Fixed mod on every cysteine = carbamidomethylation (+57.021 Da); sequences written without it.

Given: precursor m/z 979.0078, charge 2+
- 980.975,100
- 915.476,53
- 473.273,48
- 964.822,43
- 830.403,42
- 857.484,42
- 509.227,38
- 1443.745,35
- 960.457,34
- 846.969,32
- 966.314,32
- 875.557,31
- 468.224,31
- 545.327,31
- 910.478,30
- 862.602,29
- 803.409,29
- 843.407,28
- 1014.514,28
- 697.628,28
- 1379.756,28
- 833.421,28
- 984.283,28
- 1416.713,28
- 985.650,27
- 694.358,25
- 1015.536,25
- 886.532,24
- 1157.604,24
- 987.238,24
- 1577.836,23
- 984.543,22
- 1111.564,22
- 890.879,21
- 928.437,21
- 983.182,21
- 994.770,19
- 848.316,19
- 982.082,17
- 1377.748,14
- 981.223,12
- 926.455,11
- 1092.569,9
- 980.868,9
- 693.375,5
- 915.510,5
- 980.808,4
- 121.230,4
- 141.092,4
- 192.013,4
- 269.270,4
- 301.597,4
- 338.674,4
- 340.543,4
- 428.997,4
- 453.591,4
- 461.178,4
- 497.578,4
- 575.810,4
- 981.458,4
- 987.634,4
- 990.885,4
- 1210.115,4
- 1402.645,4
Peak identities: 473.273 y_4; 915.476 y_8; 1014.514 y_9 +V; 1377.748 y_12 +LHL; 1577.836 y_14 +EA; 910.478 y_16++ +EL; 509.227 b_4; 830.403 b_7 +ALH
Best match: HELEALHLVNQEALNAR
Confidence: 90%
Other possibilities: none
Modified residues: none; Molecular formula: C84H137N27O27; Theoretical neutral mass: 1956.0177 Da; Share of listed intensity explained: 21%; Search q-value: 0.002; Measured neutral mass: 1956.001 Da

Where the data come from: The study asks how antifreeze protein III (AFP III) protects cynomolgus macaque sperm during cryopreservation. Sperm proteomes of three groups were compared: fresh sperm, sperm frozen-thawed without AFP III, and sperm frozen-thawed with 0.1 µg/ml AFP III. The sample: organism: Macaca fascicularis; material: sperm. Digestion: trypsin. Instrument used: timsTOF Pro.